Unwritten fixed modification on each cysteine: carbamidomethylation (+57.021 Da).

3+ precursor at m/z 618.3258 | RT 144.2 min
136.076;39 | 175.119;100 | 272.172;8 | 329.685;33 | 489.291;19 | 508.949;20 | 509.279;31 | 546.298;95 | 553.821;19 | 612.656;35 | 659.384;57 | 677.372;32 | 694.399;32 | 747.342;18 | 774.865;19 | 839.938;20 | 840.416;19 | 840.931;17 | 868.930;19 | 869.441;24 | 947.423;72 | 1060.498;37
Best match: VGGDRFDEAIVTYVRR 0.90
Elemental formula: C81H129N25O25
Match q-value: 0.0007
Protein: Cell shape-determining protein MreB (mreB, Q88PB7)
Protein's organism: Pseudomonas putida
Precursor neutral mass: 1851.956 Da
Residues the ladder does not order: V1-D7, T12-R15
Matched peaks: y1 = 175.119; y5 = 694.399; y8^2+ = 489.291; y9^2+ = 553.821; b7 = 747.342; b9 = 947.423; b10 = 1060.498; b15^2+ = 839.938; y5-NH3 = 677.372; y14-NH3^2+ = 840.416; y15-NH3^2+ = 868.930; precursor-NH3^3+ = 612.656; imm(Y) = 136.076

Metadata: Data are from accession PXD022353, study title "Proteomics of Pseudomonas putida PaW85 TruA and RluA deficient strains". Sample species: Pseudomonas putida KT2440. Sample conditions: strain: PaW85 (KT2440 isogenic); material: whole cells; genotype: wild type; medium: M9 glucose + casamino acids; time: mid-log phase. The digest was prepared with trypsin. Which instrument? LTQ Orbitrap XL.